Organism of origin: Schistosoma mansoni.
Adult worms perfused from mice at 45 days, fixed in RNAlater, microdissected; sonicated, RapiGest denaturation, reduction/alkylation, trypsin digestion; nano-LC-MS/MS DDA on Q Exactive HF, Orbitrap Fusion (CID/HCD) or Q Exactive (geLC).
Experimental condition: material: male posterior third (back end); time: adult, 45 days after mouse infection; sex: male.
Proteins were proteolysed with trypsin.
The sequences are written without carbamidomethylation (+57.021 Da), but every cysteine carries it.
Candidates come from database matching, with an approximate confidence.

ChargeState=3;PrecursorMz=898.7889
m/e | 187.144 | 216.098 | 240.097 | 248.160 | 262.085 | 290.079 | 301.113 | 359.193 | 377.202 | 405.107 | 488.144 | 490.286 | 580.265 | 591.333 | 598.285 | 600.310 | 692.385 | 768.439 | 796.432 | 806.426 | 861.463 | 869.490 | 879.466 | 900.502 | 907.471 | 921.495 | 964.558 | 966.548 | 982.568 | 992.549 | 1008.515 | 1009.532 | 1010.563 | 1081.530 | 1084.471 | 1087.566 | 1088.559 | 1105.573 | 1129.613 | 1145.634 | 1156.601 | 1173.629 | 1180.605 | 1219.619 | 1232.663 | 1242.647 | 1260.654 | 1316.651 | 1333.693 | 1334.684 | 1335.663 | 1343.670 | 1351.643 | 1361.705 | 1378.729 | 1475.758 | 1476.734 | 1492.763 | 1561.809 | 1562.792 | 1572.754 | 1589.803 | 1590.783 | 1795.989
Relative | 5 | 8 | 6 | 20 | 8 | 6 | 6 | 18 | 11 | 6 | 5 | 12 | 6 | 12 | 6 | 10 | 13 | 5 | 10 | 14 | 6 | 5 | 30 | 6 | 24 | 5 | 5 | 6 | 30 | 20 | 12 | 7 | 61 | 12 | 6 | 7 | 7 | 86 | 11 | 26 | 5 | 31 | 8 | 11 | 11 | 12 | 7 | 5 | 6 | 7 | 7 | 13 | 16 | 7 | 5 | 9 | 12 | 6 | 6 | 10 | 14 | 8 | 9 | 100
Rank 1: EQSVRPVTIYSTNNPTTNTTIETK (very strong, 99%)
PTMs: none
Calculated monoisotopic mass: 2693.3508 Da
Precursor error: -2.2 ppm
Intensity explained: 63%
Neutral mass: 2693.345 Da
Order not shown by the fragments: E1-R5, P6-V7, T8-I9, T23-K24
Ion assignments:
m/z 248.160: y2
m/z 377.202: y3
m/z 490.286: y4
m/z 591.333: y5
m/z 692.385: y6
m/z 806.426: y7
m/z 907.471: y8
m/z 1008.515: y9
m/z 1105.573: y10
m/z 1219.619: y11
m/z 600.310: b5
m/z 796.432: b7
m/z 1010.563: b9
m/z 1173.629: b10
m/z 1260.654: b11
m/z 1361.705: b12
m/z 1475.758: b13
m/z 1589.803: b14
m/z 359.193: y3-H2O
m/z 1087.566: y10-H2O
m/z 1088.559: y10-NH3
m/z 240.097: b2-H2O
m/z 879.466: b8-H2O
m/z 992.549: b9-H2O
m/z 1156.601: b10-NH3
m/z 1242.647: b11-H2O
m/z 1572.754: b14-NH3
m/z 768.439: a7
m/z 982.568: a9
m/z 1145.634: a10
m/z 1232.663: a11
m/z 216.098: int(QS)